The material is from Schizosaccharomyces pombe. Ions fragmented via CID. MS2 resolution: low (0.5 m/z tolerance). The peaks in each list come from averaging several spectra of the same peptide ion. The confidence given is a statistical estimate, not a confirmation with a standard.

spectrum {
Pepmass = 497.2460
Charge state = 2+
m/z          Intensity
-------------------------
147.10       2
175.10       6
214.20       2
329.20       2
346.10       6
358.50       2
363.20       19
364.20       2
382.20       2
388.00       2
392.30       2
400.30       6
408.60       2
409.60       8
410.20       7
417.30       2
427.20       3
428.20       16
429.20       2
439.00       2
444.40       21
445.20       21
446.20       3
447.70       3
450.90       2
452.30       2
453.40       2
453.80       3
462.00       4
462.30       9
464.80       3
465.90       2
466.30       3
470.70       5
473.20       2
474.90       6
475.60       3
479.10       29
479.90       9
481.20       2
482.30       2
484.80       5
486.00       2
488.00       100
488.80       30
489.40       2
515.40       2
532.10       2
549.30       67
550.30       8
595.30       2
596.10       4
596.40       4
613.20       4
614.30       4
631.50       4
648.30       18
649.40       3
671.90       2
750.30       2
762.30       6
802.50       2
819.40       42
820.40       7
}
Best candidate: SSGNVSVSEK
Match probability: 99%
Next best: n/a
Matched intensity: 65%; Protein: Trehalose-phosphatase (tpp1, P78875); Protein positions: 322-331
Peak annotations: 175.10 b2, 214.20 b3-18, 346.10 b4, 363.20 y3, 364.20 y3 iso1, 410.20 y8(2+), 427.20 b5-18, 428.20 b5-17, 429.20 b5-17 iso1, 445.20 b5, 446.20 b5 iso1, 453.80 y9(2+), 462.30 y4, 488.00 p-18(2+), 549.30 y5, 550.30 y5 iso1, 613.20 b7-18, 648.30 y6, 649.40 y6 iso1, 762.30 y7, 819.40 y8, 820.40 y8 iso1